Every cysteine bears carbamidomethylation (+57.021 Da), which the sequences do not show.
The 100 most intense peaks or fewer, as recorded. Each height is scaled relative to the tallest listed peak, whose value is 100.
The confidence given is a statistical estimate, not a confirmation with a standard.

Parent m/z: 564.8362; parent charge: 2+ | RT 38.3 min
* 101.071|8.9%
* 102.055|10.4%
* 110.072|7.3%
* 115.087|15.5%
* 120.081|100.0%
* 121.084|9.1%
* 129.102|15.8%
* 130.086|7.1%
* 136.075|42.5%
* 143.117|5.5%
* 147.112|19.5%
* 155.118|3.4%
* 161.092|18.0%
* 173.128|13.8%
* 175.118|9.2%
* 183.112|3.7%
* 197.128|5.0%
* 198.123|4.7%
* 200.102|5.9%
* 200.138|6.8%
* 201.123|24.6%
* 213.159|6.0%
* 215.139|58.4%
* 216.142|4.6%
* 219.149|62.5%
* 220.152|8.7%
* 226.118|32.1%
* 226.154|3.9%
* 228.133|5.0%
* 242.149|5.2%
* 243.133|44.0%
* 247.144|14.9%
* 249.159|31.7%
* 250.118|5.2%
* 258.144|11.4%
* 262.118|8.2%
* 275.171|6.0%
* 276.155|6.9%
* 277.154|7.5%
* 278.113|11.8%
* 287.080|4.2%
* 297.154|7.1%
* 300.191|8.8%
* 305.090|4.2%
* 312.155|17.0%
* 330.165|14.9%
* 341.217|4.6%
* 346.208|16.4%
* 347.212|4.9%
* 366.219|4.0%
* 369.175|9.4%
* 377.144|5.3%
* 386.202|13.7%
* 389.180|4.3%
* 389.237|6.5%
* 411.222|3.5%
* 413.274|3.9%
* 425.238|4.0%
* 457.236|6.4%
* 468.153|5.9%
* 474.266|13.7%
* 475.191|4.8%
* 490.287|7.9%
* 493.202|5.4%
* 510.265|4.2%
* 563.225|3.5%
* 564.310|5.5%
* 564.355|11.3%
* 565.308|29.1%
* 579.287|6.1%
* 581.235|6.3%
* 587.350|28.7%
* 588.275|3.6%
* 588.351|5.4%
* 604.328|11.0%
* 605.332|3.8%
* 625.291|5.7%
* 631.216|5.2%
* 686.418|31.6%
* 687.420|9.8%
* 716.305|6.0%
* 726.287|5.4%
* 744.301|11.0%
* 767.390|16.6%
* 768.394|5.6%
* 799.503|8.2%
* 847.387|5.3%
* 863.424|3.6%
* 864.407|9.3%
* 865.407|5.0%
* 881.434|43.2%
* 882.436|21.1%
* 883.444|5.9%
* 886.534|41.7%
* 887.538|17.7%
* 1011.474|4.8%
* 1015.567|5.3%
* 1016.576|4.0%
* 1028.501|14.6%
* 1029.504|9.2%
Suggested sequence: LESIVLQAQK (99%)
Chemical formula: C50H89N13O16; Calculated monoisotopic mass: 1127.6550 Da; Backbone bonds with an ion: 9 of 9; Source protein: Probable glutamine--tRNA ligase (LOC116306845, A0A6P8J047); Precursor neutral mass: 1127.658 Da; Residues whose order the peaks leave open: none
Peak identities:
101.071 → imm Q
102.055 → imm E
129.102 → y1-H2O+
130.086 → y1-NH3+
147.112 → y1+
215.139 → a2+
216.142 → a2+ 13C
243.133 → b2+
258.144 → y2-NH3+
275.171 → y2+
300.191 → int. SIV
312.155 → b3-H2O+
330.165 → b3+
341.217 → int. VLQ
346.208 → y3+
347.212 → y3+ 13C
413.274 → int. SIVL
425.238 → b4-H2O+
457.236 → y4-NH3+
474.266 → y4+
587.350 → y5+
588.351 → y5+ 13C
686.418 → y6+
687.420 → y6+ 13C
799.503 → y7+
886.534 → y8+
887.538 → y8+ 13C
1015.567 → y9+
1016.576 → y9+ 13C
Likely co-fragmented peptide: VFNYNTLEK/2 at m/z 564.29, with b2+ 247.144, y2+ 276.155, y3+ 389.237, y4+ 490.287, y5+ 604.328, y6+ 767.390, y7+ 881.434, y8+ 1028.501

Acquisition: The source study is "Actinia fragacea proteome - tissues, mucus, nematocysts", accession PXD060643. Species sampled: Actinia fragacea. Conditions of this sample: material: nematocysts; extract: SDT buffer protein extract, trypsin digest. Peptides were generated by digestion with trypsin. Spectrometer: Q Exactive HF.